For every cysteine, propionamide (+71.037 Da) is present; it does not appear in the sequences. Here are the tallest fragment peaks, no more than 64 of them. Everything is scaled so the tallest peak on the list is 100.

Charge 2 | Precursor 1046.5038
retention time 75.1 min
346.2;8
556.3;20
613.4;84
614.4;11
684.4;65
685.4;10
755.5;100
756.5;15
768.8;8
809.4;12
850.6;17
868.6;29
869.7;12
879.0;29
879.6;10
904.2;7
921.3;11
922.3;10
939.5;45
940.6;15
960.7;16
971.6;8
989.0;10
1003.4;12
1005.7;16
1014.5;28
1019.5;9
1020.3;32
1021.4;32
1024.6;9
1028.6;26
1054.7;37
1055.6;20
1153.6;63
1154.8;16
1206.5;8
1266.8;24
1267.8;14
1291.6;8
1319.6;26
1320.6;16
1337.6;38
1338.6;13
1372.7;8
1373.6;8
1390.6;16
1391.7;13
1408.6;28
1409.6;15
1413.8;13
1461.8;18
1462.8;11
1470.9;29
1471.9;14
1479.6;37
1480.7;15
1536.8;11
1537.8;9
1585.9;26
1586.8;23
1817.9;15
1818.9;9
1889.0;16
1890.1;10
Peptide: DGYGNN[Deamidated]GM[Oxidation]LVDALAAGPLAAGK (90%); DGYGN[Deamidated]NGM[Oxidation]LVDALAAGPLAAGK (5%)
The peaks do not settle the modification site.
Modifications: deamidation on N6 and oxidation on M8 | Elemental formula: C89H142N24O32S | Monoisotopic mass: 2090.9943 Da | Bond coverage: 18 of 21 | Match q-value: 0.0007 | Protein match: Cell wall binding protein cwp2 (cwp2, Q183M5) | Protein's organism: Clostridioides difficile | Stretches of unproven order: G4-N5, P17-L18, G21-K22
Ion assignments (first sequence):
346.2 y4
556.3 y6
613.4 y7
684.4 y8
755.5 y9
868.6 y10
939.5 y11
1054.7 y12
1153.6 y13
1266.8 y14
1413.8 y15
1470.9 y16
1585.9 y17
879.0 y19 2+
960.7 y20 2+
989.0 y21 2+
1337.6 b13
1408.6 b14
1479.6 b15
1536.8 b16
1817.9 b19
1889.0 b20
809.4 b8-NH3
921.3 b9-H2O
1021.4 b10-NH3
1206.5 b12-H2O
1319.6 b13-H2O
1390.6 b14-H2O
1461.8 b15-H2O
850.6 y18 2+ or y10-H2O
614.4 y7 iso1
685.4 y8 iso1
756.5 y9 iso1
869.7 y10 iso1
940.6 y11 iso1
1055.6 y12 iso1
1154.8 y13 iso1
1267.8 y14 iso1
1338.6 b13 iso1
1409.6 b14 iso1
1462.8 b15-H2O iso1
1471.9 y16 iso1
1480.7 b15 iso1
1537.8 b16 iso1
1586.8 y17 iso1
1818.9 b19 iso1
1890.1 b20 iso1

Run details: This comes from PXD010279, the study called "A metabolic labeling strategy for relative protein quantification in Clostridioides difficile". The sample comes from Clostridioides difficile 630. Cytosolic protein from sonicated cells, 14N sample mixed 1:1 with 15N heavy standard, SDS-PAGE with 10 gel slices, in-gel trypsin digestion, iRT peptides; nanoLC C18 80 min gradient, LTQ Orbitrap Velos Pro, top-20 DDA. Sample conditions: strain: 630Δerm; material: cells; extract: cytosolic protein fraction; medium: brain heart infusion (BHI) complex medium; time: late exponential phase; internal standard: 15N-labelled cells grown on 15N-CDCM. Enzyme: trypsin. Note that the data were acquired on LTQ Orbitrap Velos with CID fragmentation. Fragments were measured at unit resolution, so match them within 0.5 m/z.